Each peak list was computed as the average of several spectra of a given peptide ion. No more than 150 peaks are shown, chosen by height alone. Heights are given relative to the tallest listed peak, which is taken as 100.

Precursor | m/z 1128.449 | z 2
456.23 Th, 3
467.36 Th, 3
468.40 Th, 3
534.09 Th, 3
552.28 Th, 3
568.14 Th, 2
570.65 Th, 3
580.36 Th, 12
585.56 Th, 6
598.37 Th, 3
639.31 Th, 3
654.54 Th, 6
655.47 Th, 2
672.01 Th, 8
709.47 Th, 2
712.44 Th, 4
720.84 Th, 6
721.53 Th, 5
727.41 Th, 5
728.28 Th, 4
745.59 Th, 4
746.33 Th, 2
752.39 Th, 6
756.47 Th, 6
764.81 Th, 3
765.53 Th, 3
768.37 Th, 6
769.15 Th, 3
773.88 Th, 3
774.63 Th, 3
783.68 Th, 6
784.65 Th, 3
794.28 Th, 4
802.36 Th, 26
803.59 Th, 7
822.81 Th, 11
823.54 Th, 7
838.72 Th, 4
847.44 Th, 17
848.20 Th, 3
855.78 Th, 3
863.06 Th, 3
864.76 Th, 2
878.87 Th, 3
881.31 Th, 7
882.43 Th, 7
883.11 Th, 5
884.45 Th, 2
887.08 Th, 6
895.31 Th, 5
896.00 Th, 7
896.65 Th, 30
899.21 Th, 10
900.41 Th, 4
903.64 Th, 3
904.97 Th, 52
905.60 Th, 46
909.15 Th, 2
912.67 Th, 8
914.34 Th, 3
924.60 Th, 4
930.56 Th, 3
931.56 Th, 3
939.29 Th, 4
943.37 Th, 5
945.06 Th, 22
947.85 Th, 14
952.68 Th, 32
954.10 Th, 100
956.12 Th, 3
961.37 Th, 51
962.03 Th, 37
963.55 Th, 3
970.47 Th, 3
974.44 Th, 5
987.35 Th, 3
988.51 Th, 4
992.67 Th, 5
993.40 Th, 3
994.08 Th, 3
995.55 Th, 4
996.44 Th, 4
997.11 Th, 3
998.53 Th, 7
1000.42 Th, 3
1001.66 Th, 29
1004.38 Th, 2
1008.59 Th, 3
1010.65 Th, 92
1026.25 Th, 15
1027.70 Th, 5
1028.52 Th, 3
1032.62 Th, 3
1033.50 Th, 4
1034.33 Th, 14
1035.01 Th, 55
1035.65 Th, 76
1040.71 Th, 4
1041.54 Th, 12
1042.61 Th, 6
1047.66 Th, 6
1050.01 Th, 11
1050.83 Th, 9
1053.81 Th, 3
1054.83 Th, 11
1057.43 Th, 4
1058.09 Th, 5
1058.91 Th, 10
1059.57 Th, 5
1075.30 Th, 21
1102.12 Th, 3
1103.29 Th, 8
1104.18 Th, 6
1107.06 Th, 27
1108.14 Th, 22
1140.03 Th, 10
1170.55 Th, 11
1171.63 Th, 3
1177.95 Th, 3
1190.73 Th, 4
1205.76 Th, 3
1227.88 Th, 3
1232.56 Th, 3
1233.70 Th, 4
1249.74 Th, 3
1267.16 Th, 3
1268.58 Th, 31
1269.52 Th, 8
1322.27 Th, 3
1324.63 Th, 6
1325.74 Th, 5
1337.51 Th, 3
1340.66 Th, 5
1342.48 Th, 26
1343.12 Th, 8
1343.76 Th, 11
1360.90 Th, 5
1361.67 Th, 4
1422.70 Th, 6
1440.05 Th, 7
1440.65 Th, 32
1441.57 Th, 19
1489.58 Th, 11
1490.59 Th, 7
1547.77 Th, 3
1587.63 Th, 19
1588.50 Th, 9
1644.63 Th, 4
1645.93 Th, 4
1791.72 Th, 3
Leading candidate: [+42.0106]-K[+42.0106]KEES[+79.9663]EEEEGDFGFDLFG
Match probability: 0.80
Other candidates: [+42.0106]-KK[+42.0106]EES[+79.9663]EEEEGDFGFDLFG (0.10)
Too few site-determining ions to place the modification firmly.
Explained peaks, taking the likeliest candidate: 580.36 y5-H2O+, 598.37 y5+, 802.36 y7+, 895.31 b6+, 974.44 y9+, 996.44 a7+, 1103.29 y10+, 1104.18 y10+ iso1, 1232.56 y11+

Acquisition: Sample source (organism): Arabidopsis thaliana. Fragmentation | CID. The fragment scans are low resolution (about ±0.5 m/z).